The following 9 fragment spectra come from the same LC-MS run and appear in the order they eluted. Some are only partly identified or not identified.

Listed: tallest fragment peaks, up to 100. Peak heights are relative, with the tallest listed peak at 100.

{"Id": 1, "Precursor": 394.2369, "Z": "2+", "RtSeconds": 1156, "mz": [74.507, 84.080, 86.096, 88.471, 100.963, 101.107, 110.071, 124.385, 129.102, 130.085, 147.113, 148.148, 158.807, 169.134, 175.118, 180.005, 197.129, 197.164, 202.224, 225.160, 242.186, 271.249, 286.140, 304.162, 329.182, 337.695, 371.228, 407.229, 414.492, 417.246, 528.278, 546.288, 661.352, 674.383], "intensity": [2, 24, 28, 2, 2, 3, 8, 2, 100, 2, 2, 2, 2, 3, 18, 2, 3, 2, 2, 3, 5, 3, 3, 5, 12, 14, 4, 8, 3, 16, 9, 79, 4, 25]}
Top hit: no confident match

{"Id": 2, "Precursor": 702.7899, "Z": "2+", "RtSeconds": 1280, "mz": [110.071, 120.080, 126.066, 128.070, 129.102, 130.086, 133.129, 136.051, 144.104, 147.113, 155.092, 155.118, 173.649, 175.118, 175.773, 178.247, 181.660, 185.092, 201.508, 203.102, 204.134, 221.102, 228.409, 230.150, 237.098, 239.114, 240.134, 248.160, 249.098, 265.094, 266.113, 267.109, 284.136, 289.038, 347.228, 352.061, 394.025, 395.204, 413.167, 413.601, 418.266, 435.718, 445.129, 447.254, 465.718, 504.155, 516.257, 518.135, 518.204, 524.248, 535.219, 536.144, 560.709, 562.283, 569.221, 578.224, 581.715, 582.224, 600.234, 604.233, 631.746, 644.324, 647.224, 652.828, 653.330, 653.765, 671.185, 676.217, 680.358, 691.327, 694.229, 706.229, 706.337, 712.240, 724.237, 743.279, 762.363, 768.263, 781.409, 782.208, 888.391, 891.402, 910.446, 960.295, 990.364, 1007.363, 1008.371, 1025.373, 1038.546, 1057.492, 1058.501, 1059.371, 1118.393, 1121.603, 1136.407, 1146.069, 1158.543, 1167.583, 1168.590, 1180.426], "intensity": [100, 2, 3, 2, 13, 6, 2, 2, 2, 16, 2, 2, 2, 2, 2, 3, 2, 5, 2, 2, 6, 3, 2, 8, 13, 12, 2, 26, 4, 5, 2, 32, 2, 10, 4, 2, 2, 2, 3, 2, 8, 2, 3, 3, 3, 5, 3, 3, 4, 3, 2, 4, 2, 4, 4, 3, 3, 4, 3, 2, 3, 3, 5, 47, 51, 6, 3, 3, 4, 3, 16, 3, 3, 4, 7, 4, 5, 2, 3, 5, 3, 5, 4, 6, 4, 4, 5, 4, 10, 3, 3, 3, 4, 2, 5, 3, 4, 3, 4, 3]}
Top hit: unidentified

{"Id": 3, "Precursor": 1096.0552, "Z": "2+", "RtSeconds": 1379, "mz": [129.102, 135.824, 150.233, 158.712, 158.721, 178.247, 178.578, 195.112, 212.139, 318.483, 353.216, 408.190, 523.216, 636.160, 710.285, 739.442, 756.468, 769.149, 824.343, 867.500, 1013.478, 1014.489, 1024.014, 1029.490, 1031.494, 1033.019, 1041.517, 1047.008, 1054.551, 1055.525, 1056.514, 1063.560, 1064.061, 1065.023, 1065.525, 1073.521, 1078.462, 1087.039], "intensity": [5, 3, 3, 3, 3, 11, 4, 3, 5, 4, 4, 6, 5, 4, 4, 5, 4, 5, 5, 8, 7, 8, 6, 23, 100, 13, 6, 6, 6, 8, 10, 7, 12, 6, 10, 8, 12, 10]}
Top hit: unassigned

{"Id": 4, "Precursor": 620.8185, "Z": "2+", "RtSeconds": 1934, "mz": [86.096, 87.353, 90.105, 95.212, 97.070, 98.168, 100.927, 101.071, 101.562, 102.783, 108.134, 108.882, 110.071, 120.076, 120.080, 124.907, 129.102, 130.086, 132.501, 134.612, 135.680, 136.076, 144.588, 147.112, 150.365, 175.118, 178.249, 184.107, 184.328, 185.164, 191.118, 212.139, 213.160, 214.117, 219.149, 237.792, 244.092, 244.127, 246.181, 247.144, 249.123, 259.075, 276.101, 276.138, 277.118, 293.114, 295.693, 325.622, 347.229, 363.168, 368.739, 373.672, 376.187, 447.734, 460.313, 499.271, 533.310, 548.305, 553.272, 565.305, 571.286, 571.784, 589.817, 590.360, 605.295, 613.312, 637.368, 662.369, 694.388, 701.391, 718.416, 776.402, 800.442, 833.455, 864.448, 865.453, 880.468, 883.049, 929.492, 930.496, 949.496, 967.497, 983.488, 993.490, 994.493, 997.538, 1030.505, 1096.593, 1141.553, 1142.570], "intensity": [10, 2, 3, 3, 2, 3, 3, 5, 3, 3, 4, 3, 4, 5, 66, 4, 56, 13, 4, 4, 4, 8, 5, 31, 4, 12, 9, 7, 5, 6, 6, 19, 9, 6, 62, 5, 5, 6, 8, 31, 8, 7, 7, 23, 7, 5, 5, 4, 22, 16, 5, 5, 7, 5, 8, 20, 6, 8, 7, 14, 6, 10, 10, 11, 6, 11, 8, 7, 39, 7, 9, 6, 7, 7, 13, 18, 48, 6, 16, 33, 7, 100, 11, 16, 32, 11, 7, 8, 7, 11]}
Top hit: unknown
Several fragments fit a peptide of similar m/z: VFEM[+15.9949]QEITVK (2+), giving 147.112: y(1), 246.181: y(2), 247.144: b(2), 347.229: y(3), 376.187: b(3), 460.313: y(4), 864.448: y(7), 993.490: y(8)

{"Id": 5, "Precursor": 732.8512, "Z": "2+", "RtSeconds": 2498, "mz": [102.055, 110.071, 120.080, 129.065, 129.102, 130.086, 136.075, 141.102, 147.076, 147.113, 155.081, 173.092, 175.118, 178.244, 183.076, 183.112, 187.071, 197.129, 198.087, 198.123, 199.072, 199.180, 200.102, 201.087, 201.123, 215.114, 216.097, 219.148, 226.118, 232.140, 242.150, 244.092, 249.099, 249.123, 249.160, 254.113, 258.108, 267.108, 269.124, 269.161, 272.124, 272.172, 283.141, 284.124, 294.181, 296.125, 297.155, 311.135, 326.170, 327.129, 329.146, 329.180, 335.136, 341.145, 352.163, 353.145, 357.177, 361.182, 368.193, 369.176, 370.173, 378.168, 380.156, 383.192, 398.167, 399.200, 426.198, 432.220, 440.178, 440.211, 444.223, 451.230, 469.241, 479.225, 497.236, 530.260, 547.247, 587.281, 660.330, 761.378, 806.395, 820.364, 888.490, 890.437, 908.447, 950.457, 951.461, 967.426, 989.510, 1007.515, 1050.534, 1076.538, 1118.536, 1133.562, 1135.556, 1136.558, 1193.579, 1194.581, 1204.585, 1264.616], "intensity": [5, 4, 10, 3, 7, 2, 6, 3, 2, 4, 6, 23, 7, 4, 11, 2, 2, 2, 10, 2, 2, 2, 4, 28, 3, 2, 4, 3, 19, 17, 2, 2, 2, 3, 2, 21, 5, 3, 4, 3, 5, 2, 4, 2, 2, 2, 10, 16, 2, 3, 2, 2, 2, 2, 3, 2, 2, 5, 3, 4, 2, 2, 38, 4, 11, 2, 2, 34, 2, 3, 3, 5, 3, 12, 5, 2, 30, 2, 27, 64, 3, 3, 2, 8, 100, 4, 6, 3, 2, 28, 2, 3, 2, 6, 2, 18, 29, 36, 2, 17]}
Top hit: not identified

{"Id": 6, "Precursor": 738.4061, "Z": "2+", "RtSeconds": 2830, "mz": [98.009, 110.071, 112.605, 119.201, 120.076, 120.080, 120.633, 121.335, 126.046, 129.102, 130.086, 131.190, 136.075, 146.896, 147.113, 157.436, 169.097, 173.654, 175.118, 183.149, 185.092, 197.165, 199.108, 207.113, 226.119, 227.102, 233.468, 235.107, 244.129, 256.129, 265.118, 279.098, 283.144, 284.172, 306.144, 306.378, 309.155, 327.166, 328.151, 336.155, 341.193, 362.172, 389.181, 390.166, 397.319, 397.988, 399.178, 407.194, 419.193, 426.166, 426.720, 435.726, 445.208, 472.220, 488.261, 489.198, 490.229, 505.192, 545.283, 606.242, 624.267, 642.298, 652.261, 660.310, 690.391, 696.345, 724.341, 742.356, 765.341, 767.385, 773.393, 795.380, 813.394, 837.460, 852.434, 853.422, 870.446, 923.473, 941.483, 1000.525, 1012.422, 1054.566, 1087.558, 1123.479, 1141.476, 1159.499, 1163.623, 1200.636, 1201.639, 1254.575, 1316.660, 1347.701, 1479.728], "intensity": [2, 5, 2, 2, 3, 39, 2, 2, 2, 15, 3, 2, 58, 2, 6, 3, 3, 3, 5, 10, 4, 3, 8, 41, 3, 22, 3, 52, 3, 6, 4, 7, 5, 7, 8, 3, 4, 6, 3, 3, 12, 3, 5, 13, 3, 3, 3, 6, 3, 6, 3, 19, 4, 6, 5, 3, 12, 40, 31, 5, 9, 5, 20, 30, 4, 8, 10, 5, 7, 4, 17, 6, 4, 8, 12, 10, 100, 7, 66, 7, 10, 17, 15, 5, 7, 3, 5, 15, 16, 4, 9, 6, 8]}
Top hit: KFLSYFASLPFR
Est. probability: 0.90
Other candidates: none close
Modifications: none; Chemical formula: C74H106N16O16; Cleavages seen: 7 of 11; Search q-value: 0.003
Labelled peaks: 120.080: imm(F), 136.075: imm(Y), 175.118: y(1), 690.391: y(6), 837.460: y(7), 1000.525: y(8), 1087.558: y(9), 1200.636: y(10), 1347.701: y(11)
Probably mixed in: YAATTPEYDFIAPIDGFGHK (3+), giving 147.113: y(1), 235.107: b(2), 284.172: y(2), 306.144: b(3), 341.193: y(3), 407.194: b(4), 488.261: y(4), 545.283: y(5), 660.310: y(6), 773.393: y(7), 870.446: y(8), 941.483: y(9), 1012.422: b(9), 1054.566: y(10), 1201.639: y(11), 1316.660: y(12), 1479.728: y(13)

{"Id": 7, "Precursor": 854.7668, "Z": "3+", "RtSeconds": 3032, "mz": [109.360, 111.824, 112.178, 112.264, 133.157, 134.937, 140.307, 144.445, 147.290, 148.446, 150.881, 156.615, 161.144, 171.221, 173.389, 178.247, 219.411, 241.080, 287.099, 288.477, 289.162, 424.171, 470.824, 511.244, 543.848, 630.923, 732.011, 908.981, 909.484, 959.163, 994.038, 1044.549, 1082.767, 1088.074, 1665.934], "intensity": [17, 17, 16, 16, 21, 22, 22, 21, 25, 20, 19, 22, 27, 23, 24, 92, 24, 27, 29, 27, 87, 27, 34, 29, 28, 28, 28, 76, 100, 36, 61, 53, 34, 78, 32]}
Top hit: none found

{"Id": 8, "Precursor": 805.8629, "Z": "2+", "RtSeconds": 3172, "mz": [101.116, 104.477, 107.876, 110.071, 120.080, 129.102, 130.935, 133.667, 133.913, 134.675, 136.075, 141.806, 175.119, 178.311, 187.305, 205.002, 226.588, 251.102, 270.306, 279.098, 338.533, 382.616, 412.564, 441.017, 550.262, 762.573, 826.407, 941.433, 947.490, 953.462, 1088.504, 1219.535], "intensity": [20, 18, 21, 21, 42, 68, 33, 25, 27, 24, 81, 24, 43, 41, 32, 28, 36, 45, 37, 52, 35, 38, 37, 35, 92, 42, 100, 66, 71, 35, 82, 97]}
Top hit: LDYMFDYLPYDR
Est. probability: 0.99
Other candidates: none close
Modifications: none; Chemical formula: C76H103N15O22S; Cleavages seen: 6 of 11; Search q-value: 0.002
Labelled peaks: 120.080: imm(F), 136.075: imm(Y), 175.119: y(1), 251.102: internal-DY-28, 279.098: internal-DY, 550.262: y(4), 826.407: y(6), 941.433: y(7), 1088.504: y(8), 1219.535: y(9)

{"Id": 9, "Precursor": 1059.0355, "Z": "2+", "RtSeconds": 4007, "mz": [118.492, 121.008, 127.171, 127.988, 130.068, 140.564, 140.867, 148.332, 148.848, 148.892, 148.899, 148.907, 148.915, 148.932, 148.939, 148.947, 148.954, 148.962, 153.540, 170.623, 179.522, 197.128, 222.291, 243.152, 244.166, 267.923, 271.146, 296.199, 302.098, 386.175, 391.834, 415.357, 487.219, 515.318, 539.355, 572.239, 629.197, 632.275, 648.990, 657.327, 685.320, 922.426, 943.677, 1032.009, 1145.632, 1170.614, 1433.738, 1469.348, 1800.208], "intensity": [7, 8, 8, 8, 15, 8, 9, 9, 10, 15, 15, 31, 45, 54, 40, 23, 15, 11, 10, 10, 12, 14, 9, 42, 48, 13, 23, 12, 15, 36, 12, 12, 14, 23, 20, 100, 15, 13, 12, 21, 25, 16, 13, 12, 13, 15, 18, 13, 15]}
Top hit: no confident match

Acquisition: The sample under study is from Prevotella intermedia ATCC 25611 = DSM 20706. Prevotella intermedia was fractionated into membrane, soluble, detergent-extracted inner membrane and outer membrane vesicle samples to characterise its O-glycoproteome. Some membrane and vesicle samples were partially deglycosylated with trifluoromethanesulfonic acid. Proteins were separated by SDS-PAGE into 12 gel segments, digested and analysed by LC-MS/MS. The digesting enzyme was trypsin. MS/MS acquired on Orbitrap Fusion Lumos.